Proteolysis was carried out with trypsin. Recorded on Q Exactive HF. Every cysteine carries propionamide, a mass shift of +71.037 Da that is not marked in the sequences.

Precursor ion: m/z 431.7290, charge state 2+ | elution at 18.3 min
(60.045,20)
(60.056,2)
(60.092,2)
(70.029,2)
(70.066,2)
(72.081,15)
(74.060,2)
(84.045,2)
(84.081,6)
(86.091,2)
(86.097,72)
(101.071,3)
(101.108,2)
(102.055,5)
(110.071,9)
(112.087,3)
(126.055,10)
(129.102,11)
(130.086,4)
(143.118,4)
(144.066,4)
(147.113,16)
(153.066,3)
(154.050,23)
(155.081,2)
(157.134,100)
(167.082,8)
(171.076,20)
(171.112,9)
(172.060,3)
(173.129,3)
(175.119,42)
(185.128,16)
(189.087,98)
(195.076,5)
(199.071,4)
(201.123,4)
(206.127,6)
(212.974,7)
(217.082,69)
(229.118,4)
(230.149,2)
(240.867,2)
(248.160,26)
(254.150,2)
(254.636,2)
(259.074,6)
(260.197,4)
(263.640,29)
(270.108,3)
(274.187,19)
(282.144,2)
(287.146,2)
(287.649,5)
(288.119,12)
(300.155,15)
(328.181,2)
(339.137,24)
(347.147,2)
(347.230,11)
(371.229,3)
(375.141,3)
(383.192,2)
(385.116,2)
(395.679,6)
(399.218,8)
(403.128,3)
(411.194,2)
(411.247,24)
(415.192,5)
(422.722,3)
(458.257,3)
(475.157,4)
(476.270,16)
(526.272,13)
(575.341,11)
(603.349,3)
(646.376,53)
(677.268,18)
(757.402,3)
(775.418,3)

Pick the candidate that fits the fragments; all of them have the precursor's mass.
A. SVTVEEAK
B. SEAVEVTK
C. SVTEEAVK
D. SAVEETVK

(B)
Tally of matched b and y ions: 2 for A, 9 for B, 2 for C and 4 for D.

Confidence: 0.99
Interpreted peaks:
mz,ion
60.045,a1
72.081,imm(V)
74.060,imm(T)
84.045,imm(E-18)
84.081,imm(K-17)
101.108,imm(K)
102.055,imm(E)
129.102,y1-18
130.086,y1-17
147.113,y1
189.087,a2
199.071,b2-18
217.082,b2
230.149,y2-18
248.160,y2
270.108,b3-18
282.144,EAV-18 internal
288.119,b3
300.155,EAV internal
347.230,y3
422.722,parent-18^2
458.257,y4-18
476.270,y4
575.341,y5
646.376,y6
757.402,y7-18
775.418,y7